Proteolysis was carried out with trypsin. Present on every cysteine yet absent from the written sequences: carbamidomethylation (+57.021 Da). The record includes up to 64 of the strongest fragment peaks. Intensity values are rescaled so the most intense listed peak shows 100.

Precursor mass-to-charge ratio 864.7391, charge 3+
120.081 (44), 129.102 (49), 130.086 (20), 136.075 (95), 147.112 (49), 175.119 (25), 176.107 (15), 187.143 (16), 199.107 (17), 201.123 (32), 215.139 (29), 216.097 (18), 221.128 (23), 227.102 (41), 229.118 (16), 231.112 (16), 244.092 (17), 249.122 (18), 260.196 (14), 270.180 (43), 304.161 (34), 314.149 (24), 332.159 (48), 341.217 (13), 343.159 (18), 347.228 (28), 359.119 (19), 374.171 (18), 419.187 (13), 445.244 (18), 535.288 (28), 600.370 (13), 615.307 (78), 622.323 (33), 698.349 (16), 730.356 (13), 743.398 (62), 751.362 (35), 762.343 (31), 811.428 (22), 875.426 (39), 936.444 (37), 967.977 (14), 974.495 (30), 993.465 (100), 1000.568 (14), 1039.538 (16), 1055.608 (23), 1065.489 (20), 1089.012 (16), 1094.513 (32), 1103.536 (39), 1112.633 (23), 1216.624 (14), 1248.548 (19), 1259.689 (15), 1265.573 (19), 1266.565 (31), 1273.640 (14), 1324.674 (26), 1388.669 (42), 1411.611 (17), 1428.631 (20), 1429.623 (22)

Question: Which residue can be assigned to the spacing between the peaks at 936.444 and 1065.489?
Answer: They sit 129.045 apart, and that matches glutamate (E) (residue mass 129.043).

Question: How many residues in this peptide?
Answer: 24 residues long.

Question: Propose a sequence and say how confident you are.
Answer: FTTIMLDNEVYGNTGGQESGMSIK - 99%

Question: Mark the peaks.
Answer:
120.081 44 immonium F
129.102 49 y1-H2O
130.086 20 y1-NH3
136.075 95 immonium Y
147.112 49 y1
175.119 25 unassigned
176.107 15 unassigned
187.143 16 internal TI-CO
199.107 17 unassigned
201.123 32 internal SI
215.139 29 internal TI
216.097 18 internal NT
221.128 23 a2
227.102 41 unassigned
229.118 16 internal LD
231.112 16 b2-H2O
244.092 17 internal NE
249.122 18 b2
260.196 14 y2
270.180 43 unassigned
304.161 34 unassigned
314.149 24 unassigned
332.159 48 b3-H2O
341.217 13 unassigned
343.159 18 internal LDN
347.228 28 y3
359.119 19 internal DNE
374.171 18 unassigned
419.187 13 unassigned
445.244 18 b4-H2O
535.288 28 y5
600.370 13 unassigned
615.307 78 unassigned
622.323 33 y6
698.349 16 unassigned
730.356 13 unassigned
743.398 62 unassigned
751.362 35 y7
762.343 31 unassigned
811.428 22 unassigned
875.426 39 unassigned
936.444 37 b8
967.977 14 unassigned
974.495 30 unassigned
993.465 100 y10
1000.568 14 unassigned
1039.538 16 unassigned
1055.608 23 unassigned
1065.489 20 b9
1089.012 16 unassigned
1094.513 32 y11
1103.536 39 unassigned
1112.633 23 unassigned
1216.624 14 unassigned
1248.548 19 y13-NH3
1259.689 15 unassigned
1265.573 19 y13
1266.565 31 unassigned
1273.640 14 unassigned
1324.674 26 unassigned
1388.669 42 unassigned
1411.611 17 y14-NH3
1428.631 20 y14
1429.623 22 y14 isotope

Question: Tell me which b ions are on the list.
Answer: b2, b8 and b9.

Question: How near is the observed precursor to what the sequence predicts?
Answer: Calculated m/z 864.7367 implies an error of +2.7 ppm.

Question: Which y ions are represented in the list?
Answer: y1, y2, y3, y5, y6, y7, y10, y11, y13 and y14.

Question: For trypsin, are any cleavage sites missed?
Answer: Missed cleavages: none.